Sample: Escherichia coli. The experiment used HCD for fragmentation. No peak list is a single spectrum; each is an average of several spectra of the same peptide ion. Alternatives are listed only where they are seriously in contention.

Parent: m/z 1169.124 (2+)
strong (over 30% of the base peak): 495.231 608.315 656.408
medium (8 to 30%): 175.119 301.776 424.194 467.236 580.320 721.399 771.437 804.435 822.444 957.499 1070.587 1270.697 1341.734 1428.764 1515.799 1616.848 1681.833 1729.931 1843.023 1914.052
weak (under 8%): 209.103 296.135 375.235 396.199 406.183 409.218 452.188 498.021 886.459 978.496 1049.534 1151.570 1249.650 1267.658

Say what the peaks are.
{"656.408": "y6", "608.315": "b6", "495.231": "b5", "1616.848": "y16", "1729.931": "y17", "721.399": "b7", "1515.799": "y15", "771.437": "y7", "424.194": "b4", "1070.587": "y10", "1843.023": "y18", "1681.833": "b17", "1428.764": "y14", "467.236": "a5", "580.320": "a6", "1270.697": "y12", "957.499": "y9", "822.444": "b8", "175.119": "y1", "1914.052": "y19", "1341.734": "y13", "804.435": "b8-H2O", "296.135": "SHA internal", "1249.650": "b13-H2O", "396.199": "a4", "1049.534": "b11-H2O", "1151.570": "b12-NH3", "406.183": "b4-H2O", "978.496": "b10-H2O", "375.235": "y3", "886.459": "y8", "1267.658": "b13", "209.103": "HA internal", "409.218": "SHAI internal"}

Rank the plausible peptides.
AQSHAILTSSATVLADDPALTVR (99%)

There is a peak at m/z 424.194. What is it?
Identity of m/z 424.194: b4 - the first 4 residues (AQSH), charge 1+.

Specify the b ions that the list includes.
b4, b5, b6, b7, b8, b13 and b17.

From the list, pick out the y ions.
y1, y3, y6, y7, y8, y9, y10, y12, y13, y14, y15, y16, y17, y18 and y19.

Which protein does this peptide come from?
Riboflavin biosynthesis protein RibD (ribD, P25539), residues 185 to 207.